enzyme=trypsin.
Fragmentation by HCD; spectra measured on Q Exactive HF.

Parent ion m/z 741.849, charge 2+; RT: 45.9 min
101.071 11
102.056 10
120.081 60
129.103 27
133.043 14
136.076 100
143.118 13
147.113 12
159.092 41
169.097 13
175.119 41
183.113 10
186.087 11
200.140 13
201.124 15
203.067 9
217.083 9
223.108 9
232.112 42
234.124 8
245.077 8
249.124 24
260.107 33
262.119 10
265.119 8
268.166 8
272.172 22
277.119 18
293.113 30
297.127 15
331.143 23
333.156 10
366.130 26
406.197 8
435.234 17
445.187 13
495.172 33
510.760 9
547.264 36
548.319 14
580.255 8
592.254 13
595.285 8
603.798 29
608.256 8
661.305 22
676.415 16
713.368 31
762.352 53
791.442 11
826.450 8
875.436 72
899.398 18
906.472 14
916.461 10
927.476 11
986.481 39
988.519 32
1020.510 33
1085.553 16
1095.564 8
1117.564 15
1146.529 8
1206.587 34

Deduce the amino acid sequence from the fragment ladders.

The precursor is at m/z 741.849, its charge is 2+, and its neutral mass is 1481.683 Da.

y ions in order from the C-terminus, measured from water plus a proton (19.018):
y1 175.119: +156.101 = R
y2 272.172: +97.053 = P
y3 435.234: +163.062 = Y
y4 548.319: +113.085 = L/I
y5 676.415: +128.096 = K
y6 791.442: +115.027 = D
y7 906.472: +115.030 = D
y8 1020.510: +114.038 = N
y9 1206.587: +186.077 = W
What is left from the last y ion to MH+: 276.10 = maybe E + F; order not shown

Combined: {276.10}WNDDKLYPR. These steps give only the mass of each gap. L stands for leucine or isoleucine, which have the same mass.

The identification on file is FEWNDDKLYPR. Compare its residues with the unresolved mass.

FE accounts for the 276.10 gap (calc. 276.111).
Peptide mass: 1481.694 Da (calculated).

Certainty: good, 90%
Fragment annotation:
102.056,immonium E
120.081,immonium F
136.076,immonium Y
159.092,immonium W
175.119,y1
249.124,a2
272.172,y2
277.119,b2
435.234,y3
445.187,b3-H2O
510.760,y8++
548.319,y4
595.285,y9-NH3++
603.798,y9++
676.415,y5
791.442,y6
906.472,y7
1020.510,y8
1206.587,y9